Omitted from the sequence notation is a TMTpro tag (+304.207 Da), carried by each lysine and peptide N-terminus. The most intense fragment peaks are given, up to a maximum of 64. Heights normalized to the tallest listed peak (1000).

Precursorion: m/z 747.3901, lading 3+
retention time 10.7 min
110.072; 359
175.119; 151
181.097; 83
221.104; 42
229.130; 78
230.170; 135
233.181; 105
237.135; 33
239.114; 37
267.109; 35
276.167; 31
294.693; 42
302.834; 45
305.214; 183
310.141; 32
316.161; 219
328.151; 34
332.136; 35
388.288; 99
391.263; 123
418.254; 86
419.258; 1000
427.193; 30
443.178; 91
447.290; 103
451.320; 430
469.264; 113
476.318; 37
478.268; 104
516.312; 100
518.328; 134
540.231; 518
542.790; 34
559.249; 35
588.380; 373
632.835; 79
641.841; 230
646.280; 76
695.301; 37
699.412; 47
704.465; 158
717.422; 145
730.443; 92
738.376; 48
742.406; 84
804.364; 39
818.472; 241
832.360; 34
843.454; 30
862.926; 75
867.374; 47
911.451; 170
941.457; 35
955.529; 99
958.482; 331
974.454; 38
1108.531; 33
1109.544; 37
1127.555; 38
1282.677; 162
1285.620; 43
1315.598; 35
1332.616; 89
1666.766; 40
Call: NPPETDPTEHTEHK (prob. 99%)
Modified residues: only the fixed ones
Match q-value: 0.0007
Protein match: Carboxylesterase 1C (Ces1c, P23953)
Location: 541-554
Organism: Mus musculus
Observed mass: 2239.148 Da
What each peak is: H immonium at 110.072; HT-H2O internal at 221.104; HT internal at 239.114; EH internal at 267.109; y2++ at 294.693; intact tag at 305.214; PET-H2O internal at 310.141; PET internal at 328.151; a1 at 391.263; b1 at 419.258; PETD internal at 443.178; y1 at 451.320; y5-H2O++ at 469.264; y5++ at 478.268; b2 at 516.312; PPETD internal at 540.231; y6++ at 542.790; y2 at 588.380; y8-H2O++ at 632.835; y8++ at 641.841; PTEHTE internal at 695.301; y3-H2O at 699.412; y3 at 717.422; b4 at 742.406; y4 at 818.472; b5 at 843.454; y12++ at 862.926; y13++ at 911.451; b6-NH3 at 941.457; y5 at 955.529; b6 at 958.482; y8 at 1282.677; b9 at 1285.620

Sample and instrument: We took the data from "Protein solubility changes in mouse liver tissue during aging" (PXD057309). Source organism: Mus musculus. Recorded for this sample: run type: fraction series; material: liver; fraction: 15. Enzyme: trypsin. Fragmentation: HCD; instrument: Orbitrap Exploris 480.